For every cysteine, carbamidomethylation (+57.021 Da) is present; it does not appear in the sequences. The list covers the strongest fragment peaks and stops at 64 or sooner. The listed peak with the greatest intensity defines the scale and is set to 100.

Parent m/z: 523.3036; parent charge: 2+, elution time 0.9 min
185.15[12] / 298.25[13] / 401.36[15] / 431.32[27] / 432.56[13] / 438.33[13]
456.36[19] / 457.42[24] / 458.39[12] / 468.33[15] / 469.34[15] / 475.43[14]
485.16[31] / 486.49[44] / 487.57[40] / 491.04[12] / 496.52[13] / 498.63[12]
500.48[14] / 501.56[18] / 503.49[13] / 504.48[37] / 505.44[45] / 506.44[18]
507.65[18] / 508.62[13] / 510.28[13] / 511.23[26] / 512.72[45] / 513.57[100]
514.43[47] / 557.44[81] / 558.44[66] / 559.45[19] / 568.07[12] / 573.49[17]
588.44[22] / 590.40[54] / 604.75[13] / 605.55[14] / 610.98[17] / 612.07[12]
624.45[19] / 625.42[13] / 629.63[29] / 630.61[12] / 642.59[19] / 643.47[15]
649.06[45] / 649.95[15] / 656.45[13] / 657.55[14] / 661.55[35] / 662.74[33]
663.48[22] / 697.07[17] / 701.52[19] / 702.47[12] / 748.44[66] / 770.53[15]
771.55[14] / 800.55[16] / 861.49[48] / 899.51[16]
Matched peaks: 185.15 [b2], 298.25 [b3], 431.32 [y8(2+)], 438.33 [b5-H2O], 456.36 [b5], 590.40 [y5], 661.55 [y6], 748.44 [y7], 800.55 [b8], 861.49 [y8], 899.51 [b9]
Peptide: ALISAGTWVK (50%); else ALLSAGTWVK (50%)
Mass alone cannot separate the I and L versions.
Measured neutral mass: 1044.593 Da

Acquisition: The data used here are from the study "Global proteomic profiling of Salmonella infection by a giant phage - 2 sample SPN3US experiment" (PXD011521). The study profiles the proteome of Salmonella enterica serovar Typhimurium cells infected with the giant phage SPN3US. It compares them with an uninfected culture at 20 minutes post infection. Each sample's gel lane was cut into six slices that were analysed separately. Digestion: trypsin. The instrument in this experiment was LTQ Orbitrap Velos. Fragment masses are of low resolution, good to about 0.5 m/z.